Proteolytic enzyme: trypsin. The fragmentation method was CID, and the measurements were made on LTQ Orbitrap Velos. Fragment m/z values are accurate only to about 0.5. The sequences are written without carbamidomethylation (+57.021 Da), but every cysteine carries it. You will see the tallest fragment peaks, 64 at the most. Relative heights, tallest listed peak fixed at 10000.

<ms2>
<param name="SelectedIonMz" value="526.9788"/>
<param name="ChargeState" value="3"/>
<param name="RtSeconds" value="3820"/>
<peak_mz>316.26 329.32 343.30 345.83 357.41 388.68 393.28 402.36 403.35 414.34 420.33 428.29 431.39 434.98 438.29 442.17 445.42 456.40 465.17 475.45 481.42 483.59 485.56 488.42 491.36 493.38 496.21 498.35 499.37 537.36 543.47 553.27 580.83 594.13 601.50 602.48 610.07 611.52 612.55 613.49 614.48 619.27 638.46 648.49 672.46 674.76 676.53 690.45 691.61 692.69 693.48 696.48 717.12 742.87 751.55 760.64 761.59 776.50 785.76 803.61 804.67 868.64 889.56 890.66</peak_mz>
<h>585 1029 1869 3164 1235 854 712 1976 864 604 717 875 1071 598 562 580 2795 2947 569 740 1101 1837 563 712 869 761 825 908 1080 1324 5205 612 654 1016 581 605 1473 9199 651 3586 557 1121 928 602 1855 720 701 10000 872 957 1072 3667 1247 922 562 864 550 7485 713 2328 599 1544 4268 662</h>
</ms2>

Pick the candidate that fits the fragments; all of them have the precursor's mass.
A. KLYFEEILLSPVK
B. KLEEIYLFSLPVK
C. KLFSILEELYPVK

It is B, KLEEIYLFSLPVK.

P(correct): 99%
Identified fragments: 343.30 -> y3, 345.83 -> y6^2, 402.36 -> y7^2, 445.42 -> b7^2, 456.40 -> y4, 543.47 -> y5, 610.07 -> b10-H2O^2, 613.49 -> b5, 614.48 -> b5 isotope, 672.46 -> y6-H2O, 690.45 -> y6, 691.61 -> y6 isotope, 717.12 -> b12^2 or y12-H2O^2, 776.50 -> b6, 803.61 -> y7, 804.67 -> y7 isotope, 889.56 -> b7, 890.66 -> b7 isotope